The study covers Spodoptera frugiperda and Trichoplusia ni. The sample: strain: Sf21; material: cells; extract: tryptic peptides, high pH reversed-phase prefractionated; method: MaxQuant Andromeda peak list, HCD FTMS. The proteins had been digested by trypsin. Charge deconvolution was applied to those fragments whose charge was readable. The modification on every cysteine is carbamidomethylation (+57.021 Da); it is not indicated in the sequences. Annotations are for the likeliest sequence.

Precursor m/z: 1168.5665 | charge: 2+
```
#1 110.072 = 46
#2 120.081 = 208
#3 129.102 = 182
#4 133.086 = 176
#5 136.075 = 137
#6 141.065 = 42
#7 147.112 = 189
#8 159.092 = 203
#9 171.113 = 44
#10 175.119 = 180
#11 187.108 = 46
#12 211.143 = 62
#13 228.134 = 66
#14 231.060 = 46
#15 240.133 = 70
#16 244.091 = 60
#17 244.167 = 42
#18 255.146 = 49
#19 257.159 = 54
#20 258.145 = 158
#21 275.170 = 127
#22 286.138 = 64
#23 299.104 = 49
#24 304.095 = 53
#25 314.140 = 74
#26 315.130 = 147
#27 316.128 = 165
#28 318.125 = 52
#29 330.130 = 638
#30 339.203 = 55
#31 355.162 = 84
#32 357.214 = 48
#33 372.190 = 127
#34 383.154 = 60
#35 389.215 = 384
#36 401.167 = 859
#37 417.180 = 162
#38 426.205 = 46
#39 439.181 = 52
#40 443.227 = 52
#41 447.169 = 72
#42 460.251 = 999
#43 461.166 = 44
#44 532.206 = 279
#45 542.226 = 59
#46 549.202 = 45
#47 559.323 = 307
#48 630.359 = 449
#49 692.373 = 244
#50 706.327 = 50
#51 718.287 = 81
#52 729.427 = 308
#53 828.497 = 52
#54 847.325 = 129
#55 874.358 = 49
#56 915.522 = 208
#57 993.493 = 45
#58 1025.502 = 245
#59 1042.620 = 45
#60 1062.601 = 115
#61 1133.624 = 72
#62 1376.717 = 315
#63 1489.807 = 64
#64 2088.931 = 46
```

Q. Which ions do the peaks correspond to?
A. 147.112 [y1 +K] | 275.170 [y2 +Q] | 389.215 [y3 +N] | 460.251 [y4 +A] | 559.323 [y5 +V] | 630.359 [y6 +A] | 729.427 [y7 +V] | 828.497 [y8 +V] | 915.522 [y9 +S] | 1062.601 [y10 +F] | 1133.624 [y11 +A] | 1376.717 [y13 +NE] | 1489.807 [y14 +I] | 231.060 [b2 +DD] | 330.130 [b3 +V] | 401.167 [b4 +A] | 532.206 [b5 +M] | 718.287 [b6 +W] | 847.325 [b7 +E] | 129.102 [y1-H2O] | 257.159 [y2-H2O] | 258.145 [y2-NH3] | 372.190 [y3-NH3] | 443.227 [y4-NH3] | 383.154 [b4-H2O] | 171.113 [int(VA)] | 187.108 [int(SV)] | 228.134 [int(IN)] | 244.091 [int(NE)] | 286.138 [int(DVA)] | 315.130 [int(NEA)] | 316.128 [int(WE)] | 318.125 [int(MW)] | 357.214 [int(SVVA)] | 417.180 [int(DVAM)] | 447.169 [int(MWE)] | 120.081 [F immonium] | 159.092 [W immonium]

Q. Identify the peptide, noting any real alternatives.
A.
  DDVAMWEINEAFSVVAVANQK	0.99

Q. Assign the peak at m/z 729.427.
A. Peak m/z 729.427 -> y7: the last 7 residues (VAVANQK), charge 1+.

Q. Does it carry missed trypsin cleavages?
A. No.

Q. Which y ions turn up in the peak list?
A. y1, y2, y3, y4, y5, y6, y7, y8, y9, y10, y11, y13 and y14.

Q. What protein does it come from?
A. acetyl-CoA C-acetyltransferase (LOC118276445, A0A2H1V442, Spodoptera frugiperda), residues 340 to 360.